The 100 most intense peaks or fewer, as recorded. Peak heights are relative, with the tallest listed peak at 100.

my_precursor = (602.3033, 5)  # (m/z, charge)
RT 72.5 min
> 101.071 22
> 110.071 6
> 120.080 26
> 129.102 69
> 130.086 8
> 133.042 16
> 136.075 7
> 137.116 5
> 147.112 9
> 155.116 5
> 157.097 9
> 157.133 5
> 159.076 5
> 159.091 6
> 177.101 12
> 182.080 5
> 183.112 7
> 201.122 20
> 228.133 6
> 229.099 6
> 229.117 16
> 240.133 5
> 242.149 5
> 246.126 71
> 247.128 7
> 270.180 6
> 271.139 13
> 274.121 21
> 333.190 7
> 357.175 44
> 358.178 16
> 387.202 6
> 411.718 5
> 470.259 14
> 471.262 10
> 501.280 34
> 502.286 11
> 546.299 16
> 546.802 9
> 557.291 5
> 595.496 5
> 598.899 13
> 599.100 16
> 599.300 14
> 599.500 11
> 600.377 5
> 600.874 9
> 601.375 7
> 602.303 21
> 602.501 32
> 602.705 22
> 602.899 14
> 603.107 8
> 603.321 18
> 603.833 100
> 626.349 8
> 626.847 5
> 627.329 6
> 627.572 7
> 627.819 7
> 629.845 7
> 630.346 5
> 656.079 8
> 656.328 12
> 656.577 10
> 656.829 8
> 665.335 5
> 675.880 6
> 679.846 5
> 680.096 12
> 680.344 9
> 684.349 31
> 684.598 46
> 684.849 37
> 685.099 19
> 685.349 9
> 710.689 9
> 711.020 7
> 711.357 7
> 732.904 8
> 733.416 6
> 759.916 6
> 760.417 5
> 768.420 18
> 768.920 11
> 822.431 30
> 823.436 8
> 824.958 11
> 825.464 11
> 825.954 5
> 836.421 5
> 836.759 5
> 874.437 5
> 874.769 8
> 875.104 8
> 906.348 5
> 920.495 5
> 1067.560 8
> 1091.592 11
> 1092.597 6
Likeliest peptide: C[+57.0215]LLDTFKHTDEEFLKQASSQKPAWK, confident, 99%
PTMs: carbamidomethylation on C1
Formula: C135H207N35O41S
Theoretical neutral mass: 3006.4909 Da
Error: -3.6 ppm
Bond coverage: 8 of 24
Organism: Homo sapiens
Order not shown by the fragments: C1-L2, D4-K7, H8-E12, F13-L14, K15-K21, P22-A23
Peak assignments:
mz,ion
147.112,y(1)
333.190,y(2)
501.280,y(4)
629.845,y(11)^2
759.916,y(13)^2
710.689,y(18)^3
874.437,y(22)^3
274.121,b(2)
387.202,b(3)
129.102,y(1)-18
130.086,y(1)-17
557.291,y(10)-17^2
133.042,a(1)
246.126,a(2)
598.899,precursor-17^5
602.303,precursor^5
101.071,imm. Q
110.071,imm. H
120.080,imm. F
159.091,imm. W
247.128,a(2) 13C
502.286,y(4) 13C
599.100,precursor-17^5 13C
599.300,precursor-17^5 13C2
599.500,precursor-17^5 13C3
602.501,precursor^5 13C
602.705,precursor^5 13C2
630.346,y(11)^2 13C
711.020,y(18)^3 13C
711.357,y(18)^3 13C2
760.417,y(13)^2 13C
874.769,y(22)^3 13C
875.104,y(22)^3 13C2

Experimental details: Species of origin: Homo sapiens. The proteins were cleaved with trypsin. The data were collected using HCD fragmentation.